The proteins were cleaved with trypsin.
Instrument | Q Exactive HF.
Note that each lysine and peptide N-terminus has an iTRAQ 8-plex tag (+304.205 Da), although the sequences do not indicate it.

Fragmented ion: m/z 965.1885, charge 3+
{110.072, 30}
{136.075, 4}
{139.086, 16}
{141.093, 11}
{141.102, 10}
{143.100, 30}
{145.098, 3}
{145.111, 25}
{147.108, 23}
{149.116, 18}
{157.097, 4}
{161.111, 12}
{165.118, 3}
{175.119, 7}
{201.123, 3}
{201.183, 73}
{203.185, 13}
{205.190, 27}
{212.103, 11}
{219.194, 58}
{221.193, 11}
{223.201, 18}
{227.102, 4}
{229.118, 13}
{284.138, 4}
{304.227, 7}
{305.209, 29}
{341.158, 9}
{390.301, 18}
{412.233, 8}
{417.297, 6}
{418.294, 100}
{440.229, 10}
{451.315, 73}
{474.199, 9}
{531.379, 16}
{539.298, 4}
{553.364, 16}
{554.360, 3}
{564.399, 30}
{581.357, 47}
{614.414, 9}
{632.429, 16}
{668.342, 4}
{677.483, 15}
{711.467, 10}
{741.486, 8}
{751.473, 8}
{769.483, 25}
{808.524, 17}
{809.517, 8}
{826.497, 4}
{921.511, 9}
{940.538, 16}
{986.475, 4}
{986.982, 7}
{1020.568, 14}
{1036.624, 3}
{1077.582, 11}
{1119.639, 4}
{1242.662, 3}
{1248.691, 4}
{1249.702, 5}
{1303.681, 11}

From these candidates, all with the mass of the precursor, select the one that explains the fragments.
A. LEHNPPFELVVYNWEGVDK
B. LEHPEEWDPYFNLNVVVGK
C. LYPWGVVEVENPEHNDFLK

C
Series b and y, matched ions: 2 for A, 2 for B and 14 for C.

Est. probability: 0.90
Peak labels: 451.32 (y1), 564.40 (y2), 711.47 (y3), 826.50 (y4), 940.54 (y5), 1077.58 (y6), 539.30 (y6++), 1303.68 (y8), 418.29 (b1), 581.36 (b2), 921.51 (b5), 1020.57 (b6), 1119.64 (b7), 1248.69 (b8), 390.30 (a1), 553.36 (a2), 341.16 (internal PWG), 440.23 (internal PWGV), 110.07 (immonium H), 136.08 (immonium Y), 305.21 (cleaved tag), 1249.70 (b8 M+1)